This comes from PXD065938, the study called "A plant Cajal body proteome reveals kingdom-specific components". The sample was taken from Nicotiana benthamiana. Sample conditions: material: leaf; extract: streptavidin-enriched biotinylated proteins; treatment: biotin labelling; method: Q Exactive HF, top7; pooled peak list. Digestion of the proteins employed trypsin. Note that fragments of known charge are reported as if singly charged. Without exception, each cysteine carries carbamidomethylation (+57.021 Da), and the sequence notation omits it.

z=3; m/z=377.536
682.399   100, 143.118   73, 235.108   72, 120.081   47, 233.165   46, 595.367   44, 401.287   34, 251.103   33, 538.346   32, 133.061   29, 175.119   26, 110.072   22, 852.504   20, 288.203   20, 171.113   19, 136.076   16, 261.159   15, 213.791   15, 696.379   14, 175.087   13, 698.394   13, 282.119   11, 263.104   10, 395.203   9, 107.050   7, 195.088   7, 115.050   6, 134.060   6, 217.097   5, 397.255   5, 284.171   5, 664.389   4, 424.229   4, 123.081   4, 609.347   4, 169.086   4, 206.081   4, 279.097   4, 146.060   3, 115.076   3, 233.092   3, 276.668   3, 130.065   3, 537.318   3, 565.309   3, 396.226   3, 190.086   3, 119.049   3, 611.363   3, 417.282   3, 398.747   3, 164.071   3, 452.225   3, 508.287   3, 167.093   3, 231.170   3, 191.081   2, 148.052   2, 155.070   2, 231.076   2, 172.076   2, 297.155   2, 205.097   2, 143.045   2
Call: unidentified
Precursor neutral mass: 1129.586 Da